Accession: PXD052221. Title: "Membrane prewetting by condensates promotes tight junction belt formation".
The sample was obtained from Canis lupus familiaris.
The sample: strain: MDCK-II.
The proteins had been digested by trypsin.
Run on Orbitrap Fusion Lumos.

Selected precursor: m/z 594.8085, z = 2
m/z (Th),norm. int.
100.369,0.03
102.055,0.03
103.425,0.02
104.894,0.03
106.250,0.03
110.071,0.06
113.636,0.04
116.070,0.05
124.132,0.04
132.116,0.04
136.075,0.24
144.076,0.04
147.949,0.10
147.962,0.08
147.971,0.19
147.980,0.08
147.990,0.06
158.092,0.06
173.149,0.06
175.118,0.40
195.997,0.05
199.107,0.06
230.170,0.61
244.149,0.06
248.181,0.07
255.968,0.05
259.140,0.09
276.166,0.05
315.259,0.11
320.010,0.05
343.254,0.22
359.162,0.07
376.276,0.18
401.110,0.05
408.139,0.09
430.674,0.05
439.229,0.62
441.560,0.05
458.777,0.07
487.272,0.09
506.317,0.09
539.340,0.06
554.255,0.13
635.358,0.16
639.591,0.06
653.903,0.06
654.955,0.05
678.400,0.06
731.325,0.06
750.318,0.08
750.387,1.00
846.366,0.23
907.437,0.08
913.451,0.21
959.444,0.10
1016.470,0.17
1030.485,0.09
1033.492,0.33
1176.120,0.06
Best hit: [TMT6plex]-LYEDYTR
Conf.: 99%
Calculated mass: 1187.6025 Da
Explained intensity: 58%
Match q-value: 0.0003
Precursor neutral mass: 1187.602 Da
Assignments: Imm-E (102.055), Imm-Y (136.075), y1-NH3 (158.092), y1 (175.118), cleaved tag (230.170), y2-NH3 (259.140), y2 (276.166), a1 (315.259), b1 (343.254), internal YED (408.139), y3 (439.229), b2 (506.317), y4 (554.255), b3 (635.358), b4 (750.387), y6 (846.366), b5 (913.451)